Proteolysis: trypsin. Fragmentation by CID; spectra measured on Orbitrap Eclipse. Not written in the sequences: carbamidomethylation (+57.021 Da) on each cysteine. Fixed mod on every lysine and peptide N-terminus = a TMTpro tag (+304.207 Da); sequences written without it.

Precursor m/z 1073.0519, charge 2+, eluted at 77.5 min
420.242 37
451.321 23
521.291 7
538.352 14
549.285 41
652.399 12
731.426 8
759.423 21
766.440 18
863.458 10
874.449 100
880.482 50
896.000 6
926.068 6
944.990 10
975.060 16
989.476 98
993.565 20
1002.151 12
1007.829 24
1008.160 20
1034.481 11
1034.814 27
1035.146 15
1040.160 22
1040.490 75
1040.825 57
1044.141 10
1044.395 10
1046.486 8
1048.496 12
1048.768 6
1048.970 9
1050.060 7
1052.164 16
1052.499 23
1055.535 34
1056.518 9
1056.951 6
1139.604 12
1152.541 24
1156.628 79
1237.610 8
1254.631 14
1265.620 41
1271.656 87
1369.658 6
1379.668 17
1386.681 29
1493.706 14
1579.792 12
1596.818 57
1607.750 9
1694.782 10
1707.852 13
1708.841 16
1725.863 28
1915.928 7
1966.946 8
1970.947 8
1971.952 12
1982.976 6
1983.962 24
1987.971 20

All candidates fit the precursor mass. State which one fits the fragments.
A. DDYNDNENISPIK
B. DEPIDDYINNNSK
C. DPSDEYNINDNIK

B - DEPIDDYINNNSK.

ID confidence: 99%
Peak annotations: 420.242 [b1], 451.321 [y1], 521.291 [a2], 538.352 [y2], 549.285 [b2], 652.399 [y3], 731.426 [a4], 759.423 [b4], 766.440 [y4], 863.458 [y5-NH3], 874.449 [b5], 880.482 [y5], 989.476 [b6], 993.565 [y6], 1139.604 [y7-NH3], 1152.541 [b7], 1156.628 [y7], 1254.631 [y8-NH3], 1265.620 [b8], 1271.656 [y8], 1369.658 [y9-NH3], 1379.668 [b9], 1386.681 [y9], 1493.706 [b10], 1579.792 [y11-NH3], 1596.818 [y11], 1607.750 [b11], 1694.782 [b12], 1707.852 [y12-H2O], 1708.841 [y12-NH3], 1725.863 [y12]